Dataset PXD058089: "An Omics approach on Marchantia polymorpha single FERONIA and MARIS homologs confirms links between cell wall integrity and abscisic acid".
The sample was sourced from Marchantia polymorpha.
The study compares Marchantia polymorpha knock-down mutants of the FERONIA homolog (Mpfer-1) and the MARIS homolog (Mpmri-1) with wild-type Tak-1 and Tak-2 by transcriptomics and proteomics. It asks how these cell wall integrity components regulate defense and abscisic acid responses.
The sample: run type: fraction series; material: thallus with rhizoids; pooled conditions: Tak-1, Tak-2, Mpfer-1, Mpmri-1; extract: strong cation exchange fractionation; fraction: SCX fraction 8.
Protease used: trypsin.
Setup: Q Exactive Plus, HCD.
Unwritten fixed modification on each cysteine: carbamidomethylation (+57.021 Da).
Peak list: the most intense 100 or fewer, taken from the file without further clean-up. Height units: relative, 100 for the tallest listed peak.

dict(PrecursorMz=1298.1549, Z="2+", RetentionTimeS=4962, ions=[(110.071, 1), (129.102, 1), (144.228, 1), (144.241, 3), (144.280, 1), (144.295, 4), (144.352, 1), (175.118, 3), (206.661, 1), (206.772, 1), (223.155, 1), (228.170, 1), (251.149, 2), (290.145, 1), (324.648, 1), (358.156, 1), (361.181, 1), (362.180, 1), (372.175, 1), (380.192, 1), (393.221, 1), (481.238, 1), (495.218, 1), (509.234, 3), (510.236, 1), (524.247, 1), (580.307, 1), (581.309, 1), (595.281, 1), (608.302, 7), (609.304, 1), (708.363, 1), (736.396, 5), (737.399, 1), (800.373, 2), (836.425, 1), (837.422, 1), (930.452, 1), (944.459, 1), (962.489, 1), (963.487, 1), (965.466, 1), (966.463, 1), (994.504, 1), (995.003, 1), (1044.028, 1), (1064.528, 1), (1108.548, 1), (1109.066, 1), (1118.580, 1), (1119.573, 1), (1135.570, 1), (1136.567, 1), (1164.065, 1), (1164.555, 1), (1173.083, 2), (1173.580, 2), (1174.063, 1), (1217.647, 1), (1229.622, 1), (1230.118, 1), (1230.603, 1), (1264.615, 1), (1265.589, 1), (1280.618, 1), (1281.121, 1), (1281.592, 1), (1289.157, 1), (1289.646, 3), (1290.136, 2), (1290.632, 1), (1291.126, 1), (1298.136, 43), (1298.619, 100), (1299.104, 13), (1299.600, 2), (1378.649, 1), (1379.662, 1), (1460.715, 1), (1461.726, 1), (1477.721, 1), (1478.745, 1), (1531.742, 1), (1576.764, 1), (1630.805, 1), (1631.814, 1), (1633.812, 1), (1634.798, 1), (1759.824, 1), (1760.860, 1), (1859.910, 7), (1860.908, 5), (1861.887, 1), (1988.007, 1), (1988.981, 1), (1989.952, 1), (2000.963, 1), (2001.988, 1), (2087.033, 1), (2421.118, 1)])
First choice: HIEEVKPEGVVNEAVEQIAYADR (confidence 99%)
Mods: none | Mass error: -0.9 ppm | Explained intensity: 26% | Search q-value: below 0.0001 | From protein: CobW C-terminal domain-containing protein (AXG93_620s1220, A0A176VT33) | Species: Marchantia polymorpha | Observed mass: 2594.295 Da
Annotated peaks: imm(H) (110.071); y1 (175.118); a2 (223.155); int VK (228.170); b2 (251.149); y2 (290.145); int EEV (358.156); y3 (361.181); b3-H2O (362.180); int IEE (372.175); b3 (380.192); a4 (481.238); b4 (509.234); b4 isotope (510.236); y4 (524.247); a5 (580.307); a5 isotope (581.309); y5 (595.281); b5 (608.302); b5 isotope (609.304); y6 (708.363); b6 (736.396); b6 isotope (737.399); y7 (836.425); y7 isotope (837.422); y17^2+ (930.452); b8 (962.489); b8 isotope (963.487); y8 (965.466); y8 isotope (966.463); y18^2+ (994.504); y18^2+ isotope (995.003); y9 (1064.528); b20-H2O^2+ (1109.066); b10 (1118.580); y10 (1135.570); y10 isotope (1136.567); y21-H2O^2+ (1164.065); y21^2+ (1173.083); y21^2+ isotope (1173.580); b11 (1217.647); y22^2+ (1229.622); y22^2+ isotope (1230.118); y11 (1264.615); p-H2O^2+ (1289.157); p-NH3^2+ (1289.646); y12 (1378.649); y12 isotope (1379.662); y13 (1477.721); y15 (1633.812); y17 (1859.910); y17 isotope (1860.908); y18 (1988.007)